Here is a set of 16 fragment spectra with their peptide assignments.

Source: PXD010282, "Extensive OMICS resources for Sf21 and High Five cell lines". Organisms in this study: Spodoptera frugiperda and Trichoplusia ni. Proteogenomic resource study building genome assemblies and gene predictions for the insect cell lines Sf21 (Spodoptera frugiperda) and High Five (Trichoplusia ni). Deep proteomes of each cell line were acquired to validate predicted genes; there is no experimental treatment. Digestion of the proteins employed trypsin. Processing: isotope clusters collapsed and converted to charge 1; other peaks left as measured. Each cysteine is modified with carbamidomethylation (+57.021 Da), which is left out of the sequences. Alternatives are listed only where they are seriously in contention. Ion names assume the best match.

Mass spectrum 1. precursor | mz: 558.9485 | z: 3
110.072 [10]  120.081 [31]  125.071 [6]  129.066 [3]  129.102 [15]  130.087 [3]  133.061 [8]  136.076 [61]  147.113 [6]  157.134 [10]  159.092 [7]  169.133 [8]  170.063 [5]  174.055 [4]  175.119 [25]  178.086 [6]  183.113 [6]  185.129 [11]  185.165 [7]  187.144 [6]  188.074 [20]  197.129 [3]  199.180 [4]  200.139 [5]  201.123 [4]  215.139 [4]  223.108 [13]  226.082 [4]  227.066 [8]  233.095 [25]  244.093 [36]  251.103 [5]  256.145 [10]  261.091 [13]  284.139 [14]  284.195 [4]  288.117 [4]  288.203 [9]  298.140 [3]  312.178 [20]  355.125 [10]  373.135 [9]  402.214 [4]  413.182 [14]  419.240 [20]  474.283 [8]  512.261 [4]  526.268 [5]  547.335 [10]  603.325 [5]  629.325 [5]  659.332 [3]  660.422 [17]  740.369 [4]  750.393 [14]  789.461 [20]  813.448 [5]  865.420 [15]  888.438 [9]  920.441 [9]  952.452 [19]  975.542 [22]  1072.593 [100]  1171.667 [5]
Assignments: imm. F 120.081, imm. W 159.092, y1 175.119, a2 233.095, b2 261.091, internal EDQ-H2O 355.125, internal EDQ 373.135, y3-NH3 402.214, internal PWE 413.182, y3 419.240, internal PWEL 526.268, y4 547.335, y5 660.422, y6 789.461, y7 975.542, y8 1072.593, y9 1171.667
Possible identities:
  MEDQVPWELKPFR [99%]

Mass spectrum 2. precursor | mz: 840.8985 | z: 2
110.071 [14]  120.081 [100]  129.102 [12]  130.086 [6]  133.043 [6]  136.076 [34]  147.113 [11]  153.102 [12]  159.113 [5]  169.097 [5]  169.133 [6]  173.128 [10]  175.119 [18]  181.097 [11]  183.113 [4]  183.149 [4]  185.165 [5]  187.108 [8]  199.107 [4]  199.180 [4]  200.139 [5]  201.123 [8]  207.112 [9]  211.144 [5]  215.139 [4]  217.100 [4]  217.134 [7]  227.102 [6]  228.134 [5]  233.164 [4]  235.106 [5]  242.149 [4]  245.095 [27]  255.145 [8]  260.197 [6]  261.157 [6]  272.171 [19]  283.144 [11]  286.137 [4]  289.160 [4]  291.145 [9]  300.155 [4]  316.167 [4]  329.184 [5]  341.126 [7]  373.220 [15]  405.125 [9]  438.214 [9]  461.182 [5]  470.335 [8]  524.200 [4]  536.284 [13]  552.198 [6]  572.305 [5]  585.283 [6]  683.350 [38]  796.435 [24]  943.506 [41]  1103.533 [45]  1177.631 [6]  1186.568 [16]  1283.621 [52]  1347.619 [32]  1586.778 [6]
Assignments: imm. F 120.081, imm. C(cam) 133.043, imm. Y 136.076, a2 159.113, b2-H2O 169.097, y1 175.119, internal TP-H2O 181.097, b2 187.108, internal TP 199.107, internal SF-CO 207.112, internal PM(ox)-CO 217.100, internal FI-CO 233.164, internal SF 235.106, internal PM(ox) 245.095, y2-NH3 255.145, internal FI 261.157, y2 272.171, b3-H2O 316.167, y3 373.220, internal PM(ox)C 405.125, y4 536.284, internal FPM(ox)C 552.198, y5 683.350, y6 796.435, y7 943.506, y8 1103.533, y9-CH4SO 1186.568, y10-CH4SO 1283.621, y10 1347.619
Possible identities:
  VSFPM(ox)CFIFYTPR [99%]

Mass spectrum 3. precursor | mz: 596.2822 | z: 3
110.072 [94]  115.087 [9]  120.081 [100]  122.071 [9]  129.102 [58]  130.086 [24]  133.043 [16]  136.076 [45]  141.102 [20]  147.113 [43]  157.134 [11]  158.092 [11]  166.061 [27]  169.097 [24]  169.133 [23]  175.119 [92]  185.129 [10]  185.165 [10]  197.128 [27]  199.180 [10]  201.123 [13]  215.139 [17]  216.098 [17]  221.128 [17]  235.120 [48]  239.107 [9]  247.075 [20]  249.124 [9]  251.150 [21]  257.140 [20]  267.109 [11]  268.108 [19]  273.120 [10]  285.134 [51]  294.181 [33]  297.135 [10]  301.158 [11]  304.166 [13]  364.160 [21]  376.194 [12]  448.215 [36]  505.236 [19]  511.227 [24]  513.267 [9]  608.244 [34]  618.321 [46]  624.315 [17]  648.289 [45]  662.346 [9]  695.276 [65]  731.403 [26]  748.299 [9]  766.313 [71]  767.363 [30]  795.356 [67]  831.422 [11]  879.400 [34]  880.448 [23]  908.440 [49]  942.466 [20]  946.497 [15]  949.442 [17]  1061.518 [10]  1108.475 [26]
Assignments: imm. H 110.072, imm. F 120.081, imm. C(cam) 133.043, internal LA-CO 157.134, y1-NH3 158.092, y1 175.119, internal LA 185.129, y4-NH3^2+ 216.098, internal HP 235.120, a2 257.140, internal HE 267.109, y2-NH3 273.120, b2 285.134, internal PHE 364.160, y4 448.215, internal PHEF 511.227, y5 608.244, internal PHEFL 624.315, b5 648.289, y6 695.276, y7-H2O 748.299, y7 766.313, a6 767.363, b6 795.356, y8 879.400, a7 880.448, b7 908.440
Possible identities:
  FHPHEFLLASCGTDR [99%]

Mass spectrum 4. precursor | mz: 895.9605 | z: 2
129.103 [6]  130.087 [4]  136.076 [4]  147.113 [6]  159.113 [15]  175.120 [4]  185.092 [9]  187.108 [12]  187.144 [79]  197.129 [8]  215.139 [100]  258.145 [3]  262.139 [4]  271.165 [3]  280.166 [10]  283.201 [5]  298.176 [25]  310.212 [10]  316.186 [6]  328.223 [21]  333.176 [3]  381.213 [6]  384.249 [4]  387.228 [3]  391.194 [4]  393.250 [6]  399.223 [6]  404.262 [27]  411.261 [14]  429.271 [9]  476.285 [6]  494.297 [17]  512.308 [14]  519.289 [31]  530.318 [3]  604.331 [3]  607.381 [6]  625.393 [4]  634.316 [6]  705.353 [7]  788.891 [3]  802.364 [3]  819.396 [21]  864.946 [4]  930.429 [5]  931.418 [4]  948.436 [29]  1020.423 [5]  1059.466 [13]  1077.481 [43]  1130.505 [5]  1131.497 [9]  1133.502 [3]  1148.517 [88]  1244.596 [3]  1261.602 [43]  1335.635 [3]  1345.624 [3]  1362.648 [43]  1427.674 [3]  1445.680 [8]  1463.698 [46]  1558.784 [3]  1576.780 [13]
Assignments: y1-H2O 129.103, y1-NH3 130.087, y1 147.113, a2 187.144, b2-H2O 197.129, b2 215.139, internal LTT-H2O 298.176, b3-H2O 310.212, internal LTT 316.186, b3 328.223, y3 404.262, b4-H2O 411.261, b4 429.271, b5-H2O 512.308, y4 519.289, b5 530.318, b6-H2O 625.393, y5 634.316, y6 705.353, y14^2+ 788.891, y7-NH3 802.364, y7 819.396, y8-H2O 930.429, y8-NH3 931.418, y8 948.436, y9-H2O 1059.466, y9 1077.481, y10-H2O 1130.505, y10-NH3 1131.497, y10 1148.517, y11 1261.602, y12-NH3 1345.624, y12 1362.648, y13-H2O 1445.680, y13 1463.698, y14-H2O 1558.784, y14 1576.780
Possible identities:
  TLLTTLAEENADDRTK [99%]

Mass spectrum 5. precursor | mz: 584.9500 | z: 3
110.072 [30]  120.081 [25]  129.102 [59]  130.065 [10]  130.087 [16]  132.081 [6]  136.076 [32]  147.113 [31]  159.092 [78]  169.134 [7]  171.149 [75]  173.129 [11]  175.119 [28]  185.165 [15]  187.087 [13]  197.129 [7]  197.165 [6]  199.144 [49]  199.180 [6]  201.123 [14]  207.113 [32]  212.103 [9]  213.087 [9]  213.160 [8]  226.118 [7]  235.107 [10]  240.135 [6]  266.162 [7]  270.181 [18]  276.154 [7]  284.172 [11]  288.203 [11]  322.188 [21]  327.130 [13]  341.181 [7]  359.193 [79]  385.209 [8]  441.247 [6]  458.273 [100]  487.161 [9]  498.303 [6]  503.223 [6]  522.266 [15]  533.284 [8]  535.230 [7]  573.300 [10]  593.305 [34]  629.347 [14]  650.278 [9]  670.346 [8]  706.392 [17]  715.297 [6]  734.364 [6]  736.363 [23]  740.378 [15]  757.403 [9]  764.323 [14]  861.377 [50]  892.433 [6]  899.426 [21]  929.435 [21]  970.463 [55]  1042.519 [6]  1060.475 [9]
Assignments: imm. H 110.072, y1-H2O 129.102, y1-NH3 130.087, y1 147.113, imm. W 159.092, b4^2+ 226.118, y2 276.154, internal PND 327.130, internal PNDC 487.161, b5 522.266, b6 593.305, y5 650.278, b7 706.392, y6 764.323, y7 861.377
Possible identities:
  LAEHAALWPNDCVEK [99%]

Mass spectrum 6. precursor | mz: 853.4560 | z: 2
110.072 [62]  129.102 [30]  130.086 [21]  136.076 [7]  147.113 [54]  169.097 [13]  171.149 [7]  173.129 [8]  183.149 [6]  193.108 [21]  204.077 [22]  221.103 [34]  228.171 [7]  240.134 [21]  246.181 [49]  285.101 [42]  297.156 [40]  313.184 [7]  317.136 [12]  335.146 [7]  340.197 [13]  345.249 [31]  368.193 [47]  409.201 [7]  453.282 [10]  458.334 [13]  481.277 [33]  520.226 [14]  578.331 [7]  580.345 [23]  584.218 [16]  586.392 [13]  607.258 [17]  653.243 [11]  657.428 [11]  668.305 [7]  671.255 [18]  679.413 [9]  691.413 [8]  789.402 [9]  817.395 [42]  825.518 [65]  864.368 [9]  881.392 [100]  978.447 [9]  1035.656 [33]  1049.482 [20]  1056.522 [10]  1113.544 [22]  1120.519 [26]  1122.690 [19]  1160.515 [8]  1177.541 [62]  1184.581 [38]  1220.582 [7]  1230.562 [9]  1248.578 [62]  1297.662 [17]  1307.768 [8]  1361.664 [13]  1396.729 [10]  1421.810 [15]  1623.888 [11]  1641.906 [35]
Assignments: imm. H 110.072, y1-H2O 129.102, y1-NH3 130.086, y1 147.113, internal PA 169.097, b2-CH4SO 221.103, y2-H2O 228.171, internal PAA 240.134, y2 246.181, b2 285.101, internal PAAG 297.156, internal AGAI 313.184, b3-CH4SO 335.146, y3 345.249, internal PAAGA 368.193, y4 458.334, internal PAAGAI 481.277, b5-CH4SO 520.226, b5 584.218, y6 586.392, b6-CH4SO 607.258, b6-H2O 653.243, y7 657.428, b6 671.255, b8-CH4SO 817.395, y9 825.518, b8-NH3 864.368, b8 881.392, b9 978.447, y11 1035.656, b10 1049.482, b11-CH4SO 1056.522, b12-CH4SO 1113.544, b11 1120.519, y12 1122.690, b12-NH3 1160.515, b12 1177.541, b13-CH4SO 1184.581, a13 1220.582, b13-H2O 1230.562, b13 1248.578, b14-CH4SO 1297.662, y14 1307.768, b14 1361.664, b15-CH4SO 1396.729, y15 1421.810
Possible identities:
  HM(ox)NGQSPIPAAGAIVVK [99%]

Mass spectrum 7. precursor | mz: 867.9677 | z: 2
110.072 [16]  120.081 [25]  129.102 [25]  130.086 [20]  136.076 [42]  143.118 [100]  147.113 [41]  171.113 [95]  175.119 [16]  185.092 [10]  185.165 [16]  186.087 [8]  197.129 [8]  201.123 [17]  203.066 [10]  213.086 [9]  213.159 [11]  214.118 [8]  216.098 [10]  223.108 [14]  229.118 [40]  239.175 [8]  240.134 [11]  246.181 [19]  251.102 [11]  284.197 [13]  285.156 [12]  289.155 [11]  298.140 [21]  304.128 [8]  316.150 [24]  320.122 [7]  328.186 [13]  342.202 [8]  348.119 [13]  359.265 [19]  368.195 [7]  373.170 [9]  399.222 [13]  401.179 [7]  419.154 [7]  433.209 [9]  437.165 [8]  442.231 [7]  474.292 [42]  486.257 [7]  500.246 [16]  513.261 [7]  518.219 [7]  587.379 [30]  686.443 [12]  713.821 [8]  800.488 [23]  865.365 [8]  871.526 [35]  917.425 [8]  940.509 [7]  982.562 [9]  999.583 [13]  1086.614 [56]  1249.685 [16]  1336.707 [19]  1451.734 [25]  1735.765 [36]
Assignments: y1-H2O 129.102, y1-NH3 130.086, imm. Y 136.076, a2 143.118, y1 147.113, b2 171.113, internal VI-CO 185.165, internal AN 186.087, internal ID-CO 201.123, internal DS 203.066, internal VI 213.159, internal NV 214.118, internal SQ 216.098, internal SY-CO 223.108, internal ID 229.118, y2 246.181, internal SY 251.102, b3 284.197, internal ANV 285.156, internal IDS-H2O 298.140, internal IDS 316.150, internal VID 328.186, internal IDL 342.202, y3 359.265, b4 399.222, internal SQAN 401.179, internal NVID 442.231, y4 474.292, b5 486.257, y5 587.379, y6 686.443, y7 800.488, y8 871.526, y9-NH3 982.562, y9 999.583, y10 1086.614, y11 1249.685, y12 1336.707, y13 1451.734
Possible identities:
  AVIDSYSQANVIDLVK [99%]

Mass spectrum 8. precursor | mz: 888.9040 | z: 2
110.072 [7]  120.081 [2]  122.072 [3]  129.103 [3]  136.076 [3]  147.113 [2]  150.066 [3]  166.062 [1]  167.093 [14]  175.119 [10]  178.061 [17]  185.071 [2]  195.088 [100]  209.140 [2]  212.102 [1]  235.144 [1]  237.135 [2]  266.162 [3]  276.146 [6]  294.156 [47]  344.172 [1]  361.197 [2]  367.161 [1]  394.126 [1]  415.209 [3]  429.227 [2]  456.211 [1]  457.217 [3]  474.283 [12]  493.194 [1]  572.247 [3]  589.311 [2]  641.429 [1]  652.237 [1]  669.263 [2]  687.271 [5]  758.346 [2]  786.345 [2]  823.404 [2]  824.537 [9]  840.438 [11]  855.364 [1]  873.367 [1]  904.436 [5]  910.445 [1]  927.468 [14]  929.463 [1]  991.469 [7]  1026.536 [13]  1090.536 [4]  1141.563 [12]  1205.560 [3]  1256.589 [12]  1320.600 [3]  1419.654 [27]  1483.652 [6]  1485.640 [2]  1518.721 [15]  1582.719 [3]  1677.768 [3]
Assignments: imm. H 110.072, imm. Y 136.076, a2 167.093, y1 175.119, b2 195.088, internal HV-CO 209.140, internal HV 237.135, a3 266.162, b3-H2O 276.146, b3 294.156, y2-NH3 344.172, y2 361.197, internal YDD 394.126, a4 429.227, b4 457.217, y3 474.283, internal VYDD 493.194, b5 572.247, y4 589.311, b6-H2O 669.263, b6 687.271, a7 758.346, b7 786.345, y7-CH4SO 840.438, b8-H2O 855.364, b8 873.367, y7 904.436, y8-CH4SO 927.468, y8 991.469, y9-CH4SO 1026.536, y9 1090.536, y10-CH4SO 1141.563, y10 1205.560, y11-CH4SO 1256.589, y11 1320.600, y12-CH4SO 1419.654, y12 1483.652, y13-CH4SO 1518.721, y13 1582.719
Possible identities:
  GHVYDDVSPAM(ox)DLWR [99%]

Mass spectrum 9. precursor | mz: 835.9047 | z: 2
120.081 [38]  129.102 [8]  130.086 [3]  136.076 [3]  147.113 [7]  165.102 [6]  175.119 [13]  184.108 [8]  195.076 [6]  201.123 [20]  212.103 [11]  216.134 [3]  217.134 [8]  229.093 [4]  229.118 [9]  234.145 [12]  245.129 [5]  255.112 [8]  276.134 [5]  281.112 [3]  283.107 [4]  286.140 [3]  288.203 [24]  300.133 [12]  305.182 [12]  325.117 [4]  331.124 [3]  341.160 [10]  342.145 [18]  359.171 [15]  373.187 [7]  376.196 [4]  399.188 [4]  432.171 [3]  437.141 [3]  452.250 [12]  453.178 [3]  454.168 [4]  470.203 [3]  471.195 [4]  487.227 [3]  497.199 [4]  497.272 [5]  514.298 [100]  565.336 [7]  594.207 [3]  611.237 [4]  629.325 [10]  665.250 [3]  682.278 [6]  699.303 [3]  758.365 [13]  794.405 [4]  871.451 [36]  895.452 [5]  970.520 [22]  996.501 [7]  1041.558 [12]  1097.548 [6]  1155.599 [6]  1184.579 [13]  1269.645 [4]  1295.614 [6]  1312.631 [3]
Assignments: imm. F 120.081, y1-H2O 129.102, y1-NH3 130.086, y1 147.113, a2 184.108, b2-NH3 195.076, b2 212.103, y2-H2O 216.134, y2 234.145, y3 305.182, internal TND 331.124, b3-H2O 341.160, b3-NH3 342.145, b3 359.171, internal PFQ 373.187, internal TTND 432.171, y4 452.250, b4-NH3 470.203, b4 487.227, y5 565.336, y7 794.405, y8 895.452, y9 996.501, y10 1097.548, y11 1184.579, y12-NH3 1295.614, y12 1312.631
Possible identities:
  NPFQSTTTNDLFASK [99%]

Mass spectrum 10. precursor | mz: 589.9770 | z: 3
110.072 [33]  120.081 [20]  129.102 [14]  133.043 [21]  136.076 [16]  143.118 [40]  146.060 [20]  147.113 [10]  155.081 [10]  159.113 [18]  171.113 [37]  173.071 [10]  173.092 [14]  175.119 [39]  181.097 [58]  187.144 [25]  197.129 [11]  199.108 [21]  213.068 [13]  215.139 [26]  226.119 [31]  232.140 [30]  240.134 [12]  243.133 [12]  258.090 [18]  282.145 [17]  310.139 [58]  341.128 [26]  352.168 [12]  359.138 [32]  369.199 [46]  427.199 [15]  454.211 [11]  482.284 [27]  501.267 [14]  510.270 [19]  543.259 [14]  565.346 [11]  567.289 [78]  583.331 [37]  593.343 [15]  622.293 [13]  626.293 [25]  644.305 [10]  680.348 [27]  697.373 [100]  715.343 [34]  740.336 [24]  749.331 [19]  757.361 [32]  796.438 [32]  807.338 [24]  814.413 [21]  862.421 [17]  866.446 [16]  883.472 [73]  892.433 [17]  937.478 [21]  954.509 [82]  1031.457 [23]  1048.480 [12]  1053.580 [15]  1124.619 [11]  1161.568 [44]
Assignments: imm. H 110.072, a1 133.043, internal AV-CO 143.118, internal AT-H2O 155.081, internal AV 171.113, internal AT 173.092, y1 175.119, internal PT-H2O 181.097, internal TI-CO 187.144, internal TI-H2O 197.129, internal PT 199.108, internal TI 215.139, y2 232.140, b2 258.090, b3-H2O 341.128, y3-NH3 352.168, b3 359.138, y3 369.199, b4-H2O 454.211, y4 482.284, b5 543.259, y5 583.331, b6-H2O 626.293, b6 644.305, y6-NH3 680.348, y6 697.373, b7 715.343, y7 796.438, b8 814.413, y8-NH3 866.446, y8 883.472, y9-NH3 937.478, y9 954.509, y10 1053.580, y11 1124.619
Possible identities:
  CPTIATAVASVNTLHGR [99%]

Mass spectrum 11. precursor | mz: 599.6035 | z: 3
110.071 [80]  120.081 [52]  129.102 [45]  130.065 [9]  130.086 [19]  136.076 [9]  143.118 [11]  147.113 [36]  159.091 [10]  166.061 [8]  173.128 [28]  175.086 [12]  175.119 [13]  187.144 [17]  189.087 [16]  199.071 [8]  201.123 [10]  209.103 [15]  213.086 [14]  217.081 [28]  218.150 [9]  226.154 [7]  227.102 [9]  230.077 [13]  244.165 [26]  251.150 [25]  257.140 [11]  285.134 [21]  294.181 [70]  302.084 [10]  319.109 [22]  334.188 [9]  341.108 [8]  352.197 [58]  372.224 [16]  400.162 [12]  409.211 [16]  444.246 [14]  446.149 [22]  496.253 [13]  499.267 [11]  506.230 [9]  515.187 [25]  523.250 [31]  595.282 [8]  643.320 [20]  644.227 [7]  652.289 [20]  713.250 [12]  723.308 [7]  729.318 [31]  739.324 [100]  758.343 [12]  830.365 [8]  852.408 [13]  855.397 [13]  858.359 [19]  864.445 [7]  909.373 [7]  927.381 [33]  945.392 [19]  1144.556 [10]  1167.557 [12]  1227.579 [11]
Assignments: imm. H 110.071, imm. F 120.081, y1-H2O 129.102, y1-NH3 130.086, y1 147.113, internal SL-CO 173.128, a2 187.144, internal ES-CO 189.087, internal ES-H2O 199.071, internal SL 201.123, internal ES 217.081, internal ND 230.077, internal LH 251.150, internal HF-CO 257.140, internal HF 285.134, y2 294.181, b3-H2O 334.188, b3 352.197, internal HFD 400.162, y3 409.211, internal SEND 446.149, b4 499.267, internal HFDD 515.187, y4 523.250, y5 652.289, y12^2+ 723.308, b6 729.318, y6 739.324, a7 830.365, y7 852.408, b7 858.359, b8-H2O 927.381, b8 945.392
Possible identities:
  TLHFDDESLSENDFK [99%]

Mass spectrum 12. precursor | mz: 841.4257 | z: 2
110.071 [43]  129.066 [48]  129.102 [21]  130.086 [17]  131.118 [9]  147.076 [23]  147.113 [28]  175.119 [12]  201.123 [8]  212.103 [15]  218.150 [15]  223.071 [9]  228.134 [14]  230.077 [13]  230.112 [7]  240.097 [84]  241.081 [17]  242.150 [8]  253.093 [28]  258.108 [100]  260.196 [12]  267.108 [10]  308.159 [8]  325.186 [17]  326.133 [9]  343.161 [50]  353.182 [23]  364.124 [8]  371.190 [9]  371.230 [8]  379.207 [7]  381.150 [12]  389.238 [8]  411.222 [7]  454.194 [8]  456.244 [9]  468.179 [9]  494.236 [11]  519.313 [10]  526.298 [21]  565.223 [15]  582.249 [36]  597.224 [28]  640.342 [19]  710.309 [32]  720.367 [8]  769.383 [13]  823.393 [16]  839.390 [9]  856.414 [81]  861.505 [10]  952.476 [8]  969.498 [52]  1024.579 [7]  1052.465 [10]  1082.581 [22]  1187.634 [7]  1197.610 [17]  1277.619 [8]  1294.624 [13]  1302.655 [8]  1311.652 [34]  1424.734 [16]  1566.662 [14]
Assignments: imm. H 110.071, y1-H2O 129.102, y1-NH3 130.086, y1 147.113, internal IS 201.123, internal IN 228.134, internal ND 230.077, a2 230.112, b2-H2O 240.097, b2-NH3 241.081, internal QI 242.150, b2 258.108, y2 260.196, internal HE 267.108, internal IND 343.161, b3-H2O 353.182, b3 371.190, y3-H2O 371.230, internal ENH 381.150, y3 389.238, internal INDL 456.244, internal NHEL 494.236, y4 526.298, b5-H2O 582.249, y5 640.342, y6 769.383, y7-NH3 839.390, y7 856.414, y8-NH3 952.476, y8 969.498, y9 1082.581, y10 1197.610, y11-NH3 1294.624, y11 1311.652, y12 1424.734
Possible identities:
  EQINDLISENHELK [99%]

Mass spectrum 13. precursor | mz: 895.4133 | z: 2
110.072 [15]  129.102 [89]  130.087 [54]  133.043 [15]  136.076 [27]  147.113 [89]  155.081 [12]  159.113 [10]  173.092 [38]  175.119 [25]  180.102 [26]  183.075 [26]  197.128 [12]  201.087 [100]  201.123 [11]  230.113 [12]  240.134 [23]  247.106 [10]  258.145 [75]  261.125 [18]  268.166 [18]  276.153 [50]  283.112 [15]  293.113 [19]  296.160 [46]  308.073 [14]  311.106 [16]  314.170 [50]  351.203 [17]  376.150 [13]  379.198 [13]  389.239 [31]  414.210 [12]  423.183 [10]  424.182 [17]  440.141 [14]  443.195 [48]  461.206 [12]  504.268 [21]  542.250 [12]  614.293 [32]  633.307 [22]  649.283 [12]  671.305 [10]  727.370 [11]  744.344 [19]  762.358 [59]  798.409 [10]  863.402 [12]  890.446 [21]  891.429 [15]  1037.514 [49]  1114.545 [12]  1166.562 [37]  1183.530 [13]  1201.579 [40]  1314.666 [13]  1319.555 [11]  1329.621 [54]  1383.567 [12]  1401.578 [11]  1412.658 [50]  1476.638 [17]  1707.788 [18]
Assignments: y1-H2O 129.102, y1-NH3 130.087, imm. Y 136.076, y1 147.113, a2 173.092, b2-H2O 183.075, b2 201.087, y2-H2O 258.145, internal LM(ox) 261.125, y2 276.153, internal M(ox)Y-CO 283.112, internal YE 293.113, b3-H2O 296.160, internal M(ox)Y 311.106, b3 314.170, y3 389.239, b4-H2O 443.195, b4 461.206, y4 504.268, y5 633.307, y6-H2O 744.344, y6 762.358, y7 890.446, y8 1037.514, y9 1166.562, y10 1329.621, b11-H2O 1383.567, b11 1401.578, y11-CH4SO 1412.658
Possible identities:
  EALM(ox)YEFKEEDIEK [99%]

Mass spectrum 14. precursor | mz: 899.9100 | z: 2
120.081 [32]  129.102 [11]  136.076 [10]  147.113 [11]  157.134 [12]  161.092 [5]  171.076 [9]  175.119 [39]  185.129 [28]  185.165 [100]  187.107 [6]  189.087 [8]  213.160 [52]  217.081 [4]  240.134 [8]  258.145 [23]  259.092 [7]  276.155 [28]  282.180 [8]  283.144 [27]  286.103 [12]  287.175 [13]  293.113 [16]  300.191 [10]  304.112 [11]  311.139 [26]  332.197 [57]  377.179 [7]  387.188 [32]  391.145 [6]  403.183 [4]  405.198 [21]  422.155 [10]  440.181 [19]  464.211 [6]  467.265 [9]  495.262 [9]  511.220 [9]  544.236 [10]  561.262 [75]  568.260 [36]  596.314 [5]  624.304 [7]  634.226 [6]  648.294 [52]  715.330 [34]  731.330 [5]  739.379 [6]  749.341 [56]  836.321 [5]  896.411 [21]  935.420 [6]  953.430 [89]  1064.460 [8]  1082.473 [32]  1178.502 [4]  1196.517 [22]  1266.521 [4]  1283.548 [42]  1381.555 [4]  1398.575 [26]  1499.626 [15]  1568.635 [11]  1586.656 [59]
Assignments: imm. F 120.081, internal ST-CO 161.092, internal ST-H2O 171.076, y1 175.119, a2 185.165, internal VS 187.107, internal ST 189.087, b2 213.160, internal TD 217.081, b3-H2O 282.180, internal STD-H2O 286.103, b3 300.191, internal STD 304.112, y3 377.179, internal STDS 391.145, internal VSTD 403.183, y4 464.211, y5-NH3 544.236, y5 561.262, y6 648.294, y7-H2O 731.330, y7 749.341, y8 896.411, y9-H2O 935.420, y9 953.430, y10-H2O 1064.460, y10 1082.473, y11-H2O 1178.502, y11 1196.517, y12-NH3 1266.521, y12 1283.548, y13-NH3 1381.555, y13 1398.575, y14 1499.626, y15-H2O 1568.635, y15 1586.656
Possible identities:
  IVSTDSNEGFTSPSSDR [99%]

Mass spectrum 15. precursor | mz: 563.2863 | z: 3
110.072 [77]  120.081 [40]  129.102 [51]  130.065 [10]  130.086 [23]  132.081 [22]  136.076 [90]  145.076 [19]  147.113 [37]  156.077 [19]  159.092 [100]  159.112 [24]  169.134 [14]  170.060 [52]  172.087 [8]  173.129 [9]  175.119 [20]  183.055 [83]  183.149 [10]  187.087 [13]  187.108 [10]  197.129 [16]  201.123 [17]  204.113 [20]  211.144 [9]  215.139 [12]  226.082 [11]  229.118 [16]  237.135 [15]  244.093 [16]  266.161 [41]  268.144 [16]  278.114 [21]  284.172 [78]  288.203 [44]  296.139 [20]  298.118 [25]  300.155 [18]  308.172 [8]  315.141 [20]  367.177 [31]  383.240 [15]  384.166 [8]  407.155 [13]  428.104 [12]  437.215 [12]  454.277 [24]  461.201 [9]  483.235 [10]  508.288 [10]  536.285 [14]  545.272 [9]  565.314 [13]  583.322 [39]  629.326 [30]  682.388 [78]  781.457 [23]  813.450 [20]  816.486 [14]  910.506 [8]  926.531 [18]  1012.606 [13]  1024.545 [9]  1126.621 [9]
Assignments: imm. H 110.072, y1-H2O 129.102, y1-NH3 130.086, imm. Y 136.076, y1 147.113, imm. W 159.092, internal SV-CO 159.112, internal SV 187.108, internal EV-CO 201.123, internal NE-H2O 226.082, internal EV 229.118, internal VH 237.135, internal NE 244.093, y2-H2O 266.161, internal YN 278.114, y2 284.172, b2-NH3 298.118, internal VEA 300.155, internal AVH 308.172, y3 383.240, b3-H2O 384.166, internal YNE 407.155, internal EAVH 437.215, y4 454.277, b4-H2O 483.235, y5-H2O 565.314, y5 583.322, y6 682.388, y7 781.457, y8 910.506, y9 1024.545
Possible identities:
  WQSVYNEVVEAVHK [99%]

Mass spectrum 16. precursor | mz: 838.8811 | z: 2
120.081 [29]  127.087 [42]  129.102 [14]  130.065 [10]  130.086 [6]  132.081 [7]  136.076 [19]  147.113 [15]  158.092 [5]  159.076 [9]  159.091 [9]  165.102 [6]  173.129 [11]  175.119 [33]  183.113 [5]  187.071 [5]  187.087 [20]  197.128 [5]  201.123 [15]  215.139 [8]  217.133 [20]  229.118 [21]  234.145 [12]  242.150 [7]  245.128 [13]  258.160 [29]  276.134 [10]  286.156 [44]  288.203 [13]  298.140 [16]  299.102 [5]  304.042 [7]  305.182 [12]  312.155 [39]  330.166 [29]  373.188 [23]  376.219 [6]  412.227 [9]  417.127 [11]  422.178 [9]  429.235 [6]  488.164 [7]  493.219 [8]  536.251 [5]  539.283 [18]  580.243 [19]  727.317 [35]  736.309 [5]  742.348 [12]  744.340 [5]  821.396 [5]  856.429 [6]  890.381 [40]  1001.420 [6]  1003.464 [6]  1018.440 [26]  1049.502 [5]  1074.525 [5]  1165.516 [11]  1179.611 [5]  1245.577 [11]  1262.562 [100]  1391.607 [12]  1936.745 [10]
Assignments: imm. F 120.081, imm. Y 136.076, y1-NH3 158.092, internal SA 159.076, imm. W 159.091, y1 175.119, internal PF-CO 217.133, internal PF 245.128, a2 258.160, internal FQ 276.134, b2 286.156, internal PFQ 373.188, y3 422.178, y4 493.219, internal PFQY 536.251, y5 580.243, y6 727.317, y7 890.381, y8-NH3 1001.420, y8 1018.440, y9 1165.516, y10 1262.562, y11 1391.607
Possible identities:
  VWEPFQYFSASCR [99%]